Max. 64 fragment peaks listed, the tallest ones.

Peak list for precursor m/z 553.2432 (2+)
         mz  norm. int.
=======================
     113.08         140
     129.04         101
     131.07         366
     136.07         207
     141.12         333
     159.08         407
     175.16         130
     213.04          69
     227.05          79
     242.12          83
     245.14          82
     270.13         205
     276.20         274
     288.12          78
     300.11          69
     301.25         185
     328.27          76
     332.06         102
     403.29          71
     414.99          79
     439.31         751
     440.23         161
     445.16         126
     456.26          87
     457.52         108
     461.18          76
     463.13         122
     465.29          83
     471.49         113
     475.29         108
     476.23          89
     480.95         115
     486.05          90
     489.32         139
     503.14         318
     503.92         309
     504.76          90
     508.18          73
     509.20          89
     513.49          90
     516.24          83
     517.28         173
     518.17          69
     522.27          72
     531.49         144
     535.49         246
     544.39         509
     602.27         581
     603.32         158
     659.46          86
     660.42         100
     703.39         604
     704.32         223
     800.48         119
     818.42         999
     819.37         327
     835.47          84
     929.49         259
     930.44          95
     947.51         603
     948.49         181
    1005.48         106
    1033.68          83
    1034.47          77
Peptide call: GTEDTYYTR (99%)
Calculated monoisotopic mass: 1104.4724 Da
Mass error: -0.5 ppm
From protein: Flagellar hook protein FlgE (flgE, Q72C41)
Taxon: Nitratidesulfovibrio vulgaris
Measured neutral mass: 1104.472 Da
Order not shown by the fragments: G1-T2
Peak labels: 131.07 -> a2, 136.07 -> Y immonium, 141.12 -> b2-H2O, 159.08 -> b2, 175.16 -> y1, 270.13 -> b3-H2O, 276.20 -> y2, 288.12 -> b3, 403.29 -> b4, 439.31 -> y3, 440.23 -> y3 isotope, 544.39 -> parent-H2O++, 602.27 -> y4, 603.32 -> y4 isotope, 703.39 -> y5, 704.32 -> y5 isotope, 818.42 -> y6, 819.37 -> y6 isotope, 947.51 -> y7, 948.49 -> y7 isotope

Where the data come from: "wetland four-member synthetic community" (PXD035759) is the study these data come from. Cell pellets lysed in SDS/DTT buffer at 60 °C, TCA/acetone precipitation, filter-aided sample preparation with Trypsin/LysC digestion; 2D-LC-MS/MS, label-free, on an Orbitrap instrument. Sample conditions: organism: Ruminiclostridium cellulolyticum + Desulfovibrio vulgaris + Methanospirillum hungatei + Methanosaeta concilii; strain: H10 + Hildenborough + JF-1 + GP6; material: cells (quad-culture cell pellet); medium: modified VM medium with 10 g/L cellulose. The digestion used trypsin. Spectra from LTQ Orbitrap Elite, fragmentation method HCD. Fragments were measured at unit resolution, so match them within 0.5 m/z.